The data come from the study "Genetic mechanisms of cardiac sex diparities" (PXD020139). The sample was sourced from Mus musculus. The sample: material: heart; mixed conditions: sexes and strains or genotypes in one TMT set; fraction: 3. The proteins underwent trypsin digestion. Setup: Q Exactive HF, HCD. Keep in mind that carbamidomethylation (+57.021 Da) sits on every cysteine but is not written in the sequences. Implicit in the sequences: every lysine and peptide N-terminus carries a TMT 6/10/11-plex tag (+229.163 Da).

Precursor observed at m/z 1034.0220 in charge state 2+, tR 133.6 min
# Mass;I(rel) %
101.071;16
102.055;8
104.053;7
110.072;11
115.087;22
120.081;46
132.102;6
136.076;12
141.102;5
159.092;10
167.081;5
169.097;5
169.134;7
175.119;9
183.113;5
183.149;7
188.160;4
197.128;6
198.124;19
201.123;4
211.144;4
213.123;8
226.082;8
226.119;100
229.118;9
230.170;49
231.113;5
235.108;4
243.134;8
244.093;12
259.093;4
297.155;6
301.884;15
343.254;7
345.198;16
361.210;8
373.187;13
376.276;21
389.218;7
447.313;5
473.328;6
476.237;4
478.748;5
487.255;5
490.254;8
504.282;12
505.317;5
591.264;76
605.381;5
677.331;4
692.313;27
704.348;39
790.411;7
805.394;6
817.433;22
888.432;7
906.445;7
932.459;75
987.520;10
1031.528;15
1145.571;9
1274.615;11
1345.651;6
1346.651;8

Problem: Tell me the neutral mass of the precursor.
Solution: In daltons, 2066.029, from (m/z − 1.00728) × 2.

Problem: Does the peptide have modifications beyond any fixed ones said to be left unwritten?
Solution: No modifications to list.

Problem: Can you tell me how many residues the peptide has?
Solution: Length: 16 residues.

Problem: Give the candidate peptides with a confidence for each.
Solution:
* DMDLIDVNEAFAPQFL [99%]

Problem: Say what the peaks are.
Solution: {"591.264": "b3", "932.459": "b6", "230.170": "intact tag", "120.081": "Imm-F", "704.348": "b4", "817.433": "b5", "101.071": "Imm-Q", "345.198": "b1", "1031.528": "b7", "373.187": "internal PQF", "504.282": "y4", "1274.615": "b9", "1145.571": "b8", "1346.651": "y12-17", "102.055": "Imm-E", "104.053": "Imm-M", "389.218": "y3-18", "1345.651": "b10", "297.155": "internal APQ", "132.102": "y1", "487.255": "y4-17", "476.237": "b2"}

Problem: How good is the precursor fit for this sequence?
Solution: Calculated m/z 1034.0189 implies an error of +3.0 ppm.